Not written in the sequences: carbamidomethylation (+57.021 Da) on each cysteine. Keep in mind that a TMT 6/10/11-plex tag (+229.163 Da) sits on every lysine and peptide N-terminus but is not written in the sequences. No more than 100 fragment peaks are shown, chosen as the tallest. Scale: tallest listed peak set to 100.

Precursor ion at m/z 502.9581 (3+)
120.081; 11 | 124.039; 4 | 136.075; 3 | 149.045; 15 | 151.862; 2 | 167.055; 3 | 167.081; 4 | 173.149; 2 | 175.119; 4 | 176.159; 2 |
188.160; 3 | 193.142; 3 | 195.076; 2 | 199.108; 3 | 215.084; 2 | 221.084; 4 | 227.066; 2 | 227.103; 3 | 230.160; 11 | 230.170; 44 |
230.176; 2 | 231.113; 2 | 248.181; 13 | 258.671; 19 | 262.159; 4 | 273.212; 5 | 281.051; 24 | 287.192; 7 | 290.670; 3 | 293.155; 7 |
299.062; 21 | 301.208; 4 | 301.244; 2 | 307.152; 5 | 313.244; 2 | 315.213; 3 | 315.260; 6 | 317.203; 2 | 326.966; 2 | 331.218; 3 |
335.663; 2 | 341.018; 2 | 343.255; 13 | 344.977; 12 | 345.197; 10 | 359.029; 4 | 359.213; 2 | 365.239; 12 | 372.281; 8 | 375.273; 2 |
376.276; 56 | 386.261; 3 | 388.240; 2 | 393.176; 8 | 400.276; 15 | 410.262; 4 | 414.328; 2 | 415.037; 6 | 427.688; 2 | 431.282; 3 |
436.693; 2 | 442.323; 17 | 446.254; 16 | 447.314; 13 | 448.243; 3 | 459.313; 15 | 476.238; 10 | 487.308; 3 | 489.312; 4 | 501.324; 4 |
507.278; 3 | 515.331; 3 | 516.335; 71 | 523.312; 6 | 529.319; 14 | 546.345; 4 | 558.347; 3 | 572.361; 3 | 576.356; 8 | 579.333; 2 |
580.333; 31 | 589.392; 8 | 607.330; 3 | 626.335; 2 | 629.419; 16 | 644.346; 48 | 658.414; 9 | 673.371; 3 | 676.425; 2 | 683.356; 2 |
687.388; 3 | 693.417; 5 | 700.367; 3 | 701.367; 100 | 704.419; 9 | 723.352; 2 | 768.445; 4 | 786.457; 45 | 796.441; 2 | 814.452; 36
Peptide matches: {"GLEDGLLGM[Oxidation]K": "99%"}
Modifications: oxidation on M9
Chemical formula: C60[13C]8H117N13[15N]2O20S
Mass error: -0.3 ppm
Share of listed intensity explained: 59%
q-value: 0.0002
Protein's organism: Rattus norvegicus
Precursor neutral mass: 1505.852 Da
Fragment annotation:
701.37	b5+
516.34	y3-CH4SO+
376.28	y1+
644.35	b4+
786.46	a6+
230.17	whole tag
814.45	b6+
580.33	y3+
258.67	y3-CH4SO++
629.42	y4-CH4SO+
459.31	y2-CH4SO+
400.28	b2+
529.32	b3+
230.16	y2-CH4SO++
372.28	a2+
287.19	b1+
523.31	y2+
693.42	y4+
262.16	y2++
501.32	a3+
673.37	a5+
290.67	y3++
626.34	b4-H2O+
796.44	b6-H2O+
683.36	b5-H2O+

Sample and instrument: Organism(s): Rattus norvegicus. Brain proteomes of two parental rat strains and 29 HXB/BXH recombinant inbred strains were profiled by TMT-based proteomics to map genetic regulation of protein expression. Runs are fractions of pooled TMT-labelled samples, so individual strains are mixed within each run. Protease for the digest: trypsin. Note that the data were acquired on Orbitrap Fusion with HCD fragmentation.